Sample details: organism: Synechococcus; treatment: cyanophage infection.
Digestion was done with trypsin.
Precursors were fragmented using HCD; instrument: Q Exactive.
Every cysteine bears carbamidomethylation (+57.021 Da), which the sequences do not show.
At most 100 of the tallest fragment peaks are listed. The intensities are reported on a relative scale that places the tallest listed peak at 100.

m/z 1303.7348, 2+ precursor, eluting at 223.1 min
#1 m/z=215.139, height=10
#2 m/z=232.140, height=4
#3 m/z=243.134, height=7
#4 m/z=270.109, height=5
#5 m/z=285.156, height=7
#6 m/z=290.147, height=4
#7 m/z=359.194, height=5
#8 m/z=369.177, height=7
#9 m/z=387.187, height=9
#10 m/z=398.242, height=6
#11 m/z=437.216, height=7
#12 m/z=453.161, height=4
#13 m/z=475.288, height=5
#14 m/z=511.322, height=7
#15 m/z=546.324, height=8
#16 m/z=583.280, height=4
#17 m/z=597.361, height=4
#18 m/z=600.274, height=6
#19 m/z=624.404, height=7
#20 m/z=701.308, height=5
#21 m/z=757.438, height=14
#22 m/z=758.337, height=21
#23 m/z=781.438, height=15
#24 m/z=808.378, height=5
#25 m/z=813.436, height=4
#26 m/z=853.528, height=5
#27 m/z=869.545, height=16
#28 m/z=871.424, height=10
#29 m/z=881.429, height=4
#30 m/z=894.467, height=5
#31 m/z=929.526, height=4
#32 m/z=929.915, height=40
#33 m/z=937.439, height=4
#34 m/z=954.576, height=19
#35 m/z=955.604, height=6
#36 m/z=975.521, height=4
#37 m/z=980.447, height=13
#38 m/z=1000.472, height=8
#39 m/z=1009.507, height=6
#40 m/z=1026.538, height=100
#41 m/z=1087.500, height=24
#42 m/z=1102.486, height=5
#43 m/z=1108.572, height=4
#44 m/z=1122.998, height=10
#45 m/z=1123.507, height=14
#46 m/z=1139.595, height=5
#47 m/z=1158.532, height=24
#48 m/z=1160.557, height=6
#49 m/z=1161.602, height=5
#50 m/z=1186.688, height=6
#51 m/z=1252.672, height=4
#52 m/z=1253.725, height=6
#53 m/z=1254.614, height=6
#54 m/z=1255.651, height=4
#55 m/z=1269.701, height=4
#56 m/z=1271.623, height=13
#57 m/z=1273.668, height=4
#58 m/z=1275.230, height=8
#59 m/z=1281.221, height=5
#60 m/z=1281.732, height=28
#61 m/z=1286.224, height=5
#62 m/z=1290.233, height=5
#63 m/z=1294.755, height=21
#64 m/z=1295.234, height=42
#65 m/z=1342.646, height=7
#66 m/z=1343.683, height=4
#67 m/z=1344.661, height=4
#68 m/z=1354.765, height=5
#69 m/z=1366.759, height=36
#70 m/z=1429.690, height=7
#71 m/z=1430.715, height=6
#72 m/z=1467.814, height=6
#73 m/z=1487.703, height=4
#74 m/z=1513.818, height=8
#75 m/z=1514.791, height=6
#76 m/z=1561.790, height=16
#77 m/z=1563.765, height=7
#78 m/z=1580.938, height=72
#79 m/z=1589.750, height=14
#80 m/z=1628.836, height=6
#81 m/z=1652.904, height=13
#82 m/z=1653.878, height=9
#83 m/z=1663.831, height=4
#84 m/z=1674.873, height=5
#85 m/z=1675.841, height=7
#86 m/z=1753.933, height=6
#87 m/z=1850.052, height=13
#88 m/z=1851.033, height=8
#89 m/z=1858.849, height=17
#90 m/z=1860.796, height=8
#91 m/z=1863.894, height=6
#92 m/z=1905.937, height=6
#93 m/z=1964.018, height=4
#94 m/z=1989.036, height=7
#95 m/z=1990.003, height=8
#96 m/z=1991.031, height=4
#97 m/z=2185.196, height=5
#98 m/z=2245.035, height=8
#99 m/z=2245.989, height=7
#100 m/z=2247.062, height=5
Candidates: unknown